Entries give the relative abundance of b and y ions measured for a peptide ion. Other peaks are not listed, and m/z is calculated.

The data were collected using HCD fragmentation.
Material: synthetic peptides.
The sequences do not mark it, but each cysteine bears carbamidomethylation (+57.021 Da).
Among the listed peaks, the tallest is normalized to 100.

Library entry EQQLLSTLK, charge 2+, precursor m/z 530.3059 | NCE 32
- 147.113 : 25 y(1)
- 258.108 : 14 b(2)
- 260.197 : 21 y(2)
- 361.245 : 23 y(3)
- 386.167 : 3 b(3)
- 448.277 : 100 y(4)
- 561.361 : 89 y(5)
- 674.445 : 60 y(6)
- 802.503 : 61 y(7)

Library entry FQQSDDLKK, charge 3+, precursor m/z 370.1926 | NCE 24
- 147.113 : 65 y(1)
- 194.650 : 100 y(3)++
- 252.163 : 35 y(4)++
- 275.208 : 48 y(2)
- 276.134 : 81 b(2)
- 309.676 : 16 y(5)++
- 353.193 : 52 y(6)++
- 388.292 : 58 y(3)
- 404.193 : 16 b(3)
- 417.222 : 52 y(7)++
- 481.251 : 26 y(8)++
- 491.225 : 6 b(4)
- 503.319 : 55 y(4)
- 606.252 : 3 b(5)
- 618.346 : 35 y(5)
- 705.378 : 68 y(6)
- 721.279 : 6 b(6)

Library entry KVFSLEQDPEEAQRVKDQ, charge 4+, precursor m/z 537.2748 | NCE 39
- 147.076 : 73 y(1)
- 228.171 : 14 b(2)
- 262.103 : 18 y(2)
- 375.239 : 14 b(3)
- 390.198 : 21 y(3)
- 400.539 : 36 y(10)+++
- 422.735 : 5 y(7)++
- 462.271 : 23 b(4)
- 487.257 : 14 y(8)++
- 489.267 : 5 y(4)
- 551.778 : 23 y(9)++
- 575.355 : 47 b(5)
- 600.304 : 100 y(10)++
- 645.368 : 14 y(5)
- 657.818 : 13 y(11)++
- 704.398 : 24 b(6)
- 773.426 : 18 y(6)
- 844.464 : 36 y(7)
- 886.427 : 10 y(15)++
- 947.483 : 5 b(8)
- 973.506 : 35 y(8)
- 1102.549 : 22 y(9)
- 1199.601 : 10 y(10)

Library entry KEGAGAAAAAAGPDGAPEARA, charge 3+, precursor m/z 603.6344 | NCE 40
- 246.156 : 10 y(2)
- 258.145 : 5 b(2)
- 272.148 : 13 y(5)++
- 293.153 : 2 b(7)++
- 315.166 : 4 b(3)
- 317.193 : 38 y(3)
- 328.672 : 9 b(8)++
- 364.190 : 10 b(9)++
- 386.203 : 5 b(4)
- 399.709 : 4 b(10)++
- 442.217 : 51 y(9)++
- 443.225 : 5 b(5)
- 446.236 : 5 y(4)
- 470.728 : 4 y(10)++
- 514.262 : 12 b(6)
- 543.289 : 92 y(5)
- 585.299 : 29 b(7)
- 614.326 : 24 y(6)
- 656.336 : 48 b(8)
- 671.347 : 89 y(7)
- 682.334 : 4 b(17)++
- 727.373 : 49 b(9)
- 786.374 : 100 y(8)
- 798.410 : 27 b(10)
- 869.448 : 8 b(11)
- 883.427 : 32 y(9)
- 926.469 : 8 b(12)
- 940.448 : 16 y(10)
- 1011.485 : 7 y(11)
- 1082.522 : 2 y(12)

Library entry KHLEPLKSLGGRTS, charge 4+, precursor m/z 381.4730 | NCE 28
- 106.050 : 4 y(1)
- 239.124 : 5 y(5)++
- 254.648 : 20 b(4)++
- 266.161 : 10 b(2)
- 295.666 : 2 y(6)++
- 303.174 : 3 b(5)++
- 339.201 : 39 y(10)+++
- 359.716 : 2 b(6)++
- 379.245 : 10 b(3)
- 403.230 : 23 y(8)++
- 420.220 : 16 y(4)
- 459.772 : 16 y(9)++
- 465.597 : 2 y(13)+++
- 467.279 : 2 b(8)++
- 477.242 : 61 y(5)
- 508.298 : 100 y(10)++
- 572.820 : 1 y(11)++
- 590.326 : 11 y(6)
- 677.358 : 27 y(7)
- 718.425 : 3 b(6)
- 805.453 : 12 y(8)
- 918.537 : 2 y(9)

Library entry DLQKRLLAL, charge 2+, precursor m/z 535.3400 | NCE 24
- 132.102 : 8 y(1)
- 203.139 : 19 y(2)
- 229.118 : 21 b(2)
- 316.223 : 5 y(3)
- 357.177 : 12 b(3)
- 421.285 : 40 y(7)++
- 429.307 : 4 y(4)
- 434.274 : 77 b(7)++
- 469.793 : 100 b(8)++
- 477.827 : 90 y(8)++
- 585.408 : 22 y(5)
- 641.373 : 8 b(5)
- 713.503 : 33 y(6)
- 754.457 : 9 b(6)
- 841.562 : 24 y(7)
- 867.541 : 19 b(7)
- 938.578 : 5 b(8)

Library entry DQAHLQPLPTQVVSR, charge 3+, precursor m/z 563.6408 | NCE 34
- 175.119 : 3 y(1)
- 244.093 : 3 b(2)
- 262.151 : 2 y(2)
- 347.169 : 14 b(6)++
- 361.219 : 7 y(3)
- 393.727 : 11 y(7)++
- 395.696 : 17 b(7)++
- 452.189 : 8 b(4)
- 452.238 : 1 b(8)++
- 460.288 : 8 y(4)
- 565.273 : 12 b(5)
- 588.346 : 11 y(5)
- 689.394 : 12 y(6)
- 693.331 : 68 b(6)
- 786.447 : 100 y(7)
- 787.444 : 37 y(14)++
- 790.384 : 3 b(7)
- 903.468 : 7 b(8)
- 996.584 : 1 y(9)

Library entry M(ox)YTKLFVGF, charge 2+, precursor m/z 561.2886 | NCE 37
- 166.086 : 100 y(1)
- 223.108 : 61 y(2)
- 311.106 : 29 b(2)
- 322.176 : 5 y(3)
- 412.154 : 13 b(3)
- 540.249 : 6 b(4)
- 582.329 : 3 y(5)
- 653.333 : 17 b(5)
- 710.424 : 3 y(6)
- 800.401 : 13 b(6)
- 811.471 : 6 y(7)
- 899.470 : 2 b(7)

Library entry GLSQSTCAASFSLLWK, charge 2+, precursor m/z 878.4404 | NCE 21
- 147.113 : 40 y(1)
- 171.113 : 20 b(2)
- 258.145 : 10 b(3)
- 333.192 : 70 y(2)
- 386.203 : 20 b(4)
- 446.276 : 40 y(3)
- 473.235 : 30 b(5)
- 559.360 : 20 y(4)
- 574.283 : 20 b(6)
- 646.392 : 40 y(5)
- 734.314 : 10 b(7)
- 749.872 : 40 y(13)++
- 793.388 : 100 y(14)++
- 805.351 : 20 b(8)
- 876.388 : 30 b(9)
- 880.493 : 100 y(7)
- 951.530 : 70 y(8)
- 963.420 : 10 b(10)
- 1022.567 : 60 y(9)
- 1182.598 : 80 y(10)
- 1283.645 : 60 y(11)
- 1370.677 : 70 y(12)
- 1423.689 : 20 b(14)

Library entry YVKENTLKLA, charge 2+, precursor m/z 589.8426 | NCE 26
- 203.139 : 31 y(2)
- 263.139 : 26 b(2)
- 331.234 : 20 y(3)
- 444.318 : 3 y(4)
- 458.777 : 62 y(8)++
- 488.777 : 17 b(8)++
- 508.311 : 9 y(9)++
- 520.277 : 6 b(4)
- 545.319 : 100 b(9)++
- 634.320 : 3 b(5)
- 659.409 : 9 y(6)
- 735.367 : 9 b(6)
- 788.451 : 18 y(7)
- 848.451 : 50 b(7)
- 916.546 : 48 y(8)
- 976.546 : 35 b(8)
- 1015.615 : 3 y(9)

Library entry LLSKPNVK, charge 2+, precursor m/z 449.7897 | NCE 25
- 147.113 : 8 y(1)
- 227.175 : 28 b(2)
- 246.181 : 2 y(2)
- 314.207 : 3 b(3)
- 336.706 : 18 y(6)++
- 393.248 : 33 y(7)++
- 457.277 : 29 y(4)
- 585.372 : 7 y(5)
- 653.398 : 2 b(6)
- 672.404 : 100 y(6)
- 752.466 : 6 b(7)
- 785.488 : 11 y(7)

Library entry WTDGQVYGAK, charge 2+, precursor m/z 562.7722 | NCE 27
- 147.113 : 8 y(1)
- 218.150 : 2 y(2)
- 275.171 : 29 y(3)
- 288.134 : 24 b(2)
- 403.161 : 3 b(3)
- 438.235 : 35 y(4)
- 460.183 : 4 b(4)
- 537.303 : 16 y(5)
- 665.362 : 4 y(6)
- 722.383 : 24 y(7)
- 837.410 : 100 y(8)
- 938.458 : 60 y(9)
- 978.432 : 4 b(9)

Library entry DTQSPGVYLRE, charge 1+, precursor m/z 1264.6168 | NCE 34
- 217.082 : 2 b(2)
- 304.162 : 4 y(2)
- 345.140 : 3 b(3)
- 432.173 : 11 b(4)
- 580.309 : 4 y(4)
- 586.247 : 5 b(6)
- 679.377 : 3 y(5)
- 685.315 : 10 b(7)
- 833.452 : 21 y(7)
- 848.378 : 3 b(8)
- 920.484 : 7 y(8)
- 961.463 : 2 b(9)
- 1048.542 : 4 y(9)
- 1117.564 : 12 b(10)
- 1149.590 : 100 y(10)